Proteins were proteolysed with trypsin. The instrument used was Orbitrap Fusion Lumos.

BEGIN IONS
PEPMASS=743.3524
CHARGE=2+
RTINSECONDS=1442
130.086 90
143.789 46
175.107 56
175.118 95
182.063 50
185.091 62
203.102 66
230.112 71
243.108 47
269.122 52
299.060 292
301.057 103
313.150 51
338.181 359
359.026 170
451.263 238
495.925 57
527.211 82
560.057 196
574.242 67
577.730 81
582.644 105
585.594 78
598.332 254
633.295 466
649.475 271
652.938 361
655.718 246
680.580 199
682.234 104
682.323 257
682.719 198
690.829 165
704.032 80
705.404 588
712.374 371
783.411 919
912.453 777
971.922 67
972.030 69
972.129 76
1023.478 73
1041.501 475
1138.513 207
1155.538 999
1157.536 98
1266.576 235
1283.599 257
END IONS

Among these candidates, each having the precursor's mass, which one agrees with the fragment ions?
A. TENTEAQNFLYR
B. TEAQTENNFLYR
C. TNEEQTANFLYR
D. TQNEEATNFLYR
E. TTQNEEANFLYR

Final answer: E, TTQNEEANFLYR. The counts of b and y ions that match are 5 for A, 5 for B, 6 for C, 6 for D and 12 for E.

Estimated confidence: 99%
Peak assignments: {"y(1)": 175.118, "y(2)": 338.181, "y(3)": 451.263, "y(4)": 598.332, "y(5)": 712.374, "y(6)": 783.411, "y(7)": 912.453, "y(8)": 1041.501, "y(9)": 1155.538, "y(10)": 1283.599, "b(2)": 203.102, "b(5)": 574.242, "y(8)-H2O": 1023.478, "y(9)-NH3": 1138.513, "y(10)-NH3": 1266.576, "y(10)-H2O 2+": 633.295, "b(2)-H2O": 185.091, "b(3)-H2O": 313.150, "a(2)": 175.107, "int TQ": 230.112, "int QN": 243.108}